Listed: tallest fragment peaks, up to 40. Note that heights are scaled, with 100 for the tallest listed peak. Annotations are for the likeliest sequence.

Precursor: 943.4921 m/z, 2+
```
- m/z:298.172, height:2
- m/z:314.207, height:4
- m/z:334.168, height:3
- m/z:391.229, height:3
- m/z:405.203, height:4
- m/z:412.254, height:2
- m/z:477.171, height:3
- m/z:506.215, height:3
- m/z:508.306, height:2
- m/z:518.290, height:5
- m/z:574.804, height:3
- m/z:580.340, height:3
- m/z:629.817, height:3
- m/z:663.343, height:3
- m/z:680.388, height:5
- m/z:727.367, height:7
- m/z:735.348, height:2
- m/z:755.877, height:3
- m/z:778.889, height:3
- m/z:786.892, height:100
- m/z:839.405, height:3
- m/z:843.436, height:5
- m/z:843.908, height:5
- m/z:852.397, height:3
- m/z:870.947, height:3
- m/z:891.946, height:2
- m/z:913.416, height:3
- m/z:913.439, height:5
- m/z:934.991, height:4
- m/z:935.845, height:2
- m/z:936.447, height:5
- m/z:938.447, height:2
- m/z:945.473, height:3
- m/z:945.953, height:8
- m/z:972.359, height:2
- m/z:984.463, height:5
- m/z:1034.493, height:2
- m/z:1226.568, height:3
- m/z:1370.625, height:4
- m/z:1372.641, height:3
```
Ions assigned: no ion series assigned
Proposed peptide: unassigned
Measured neutral mass: 1884.970 Da

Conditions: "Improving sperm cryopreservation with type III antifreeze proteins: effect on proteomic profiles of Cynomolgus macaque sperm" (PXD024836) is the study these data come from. Enzyme used for proteolysis: trypsin. MS/MS acquired on timsTOF Pro.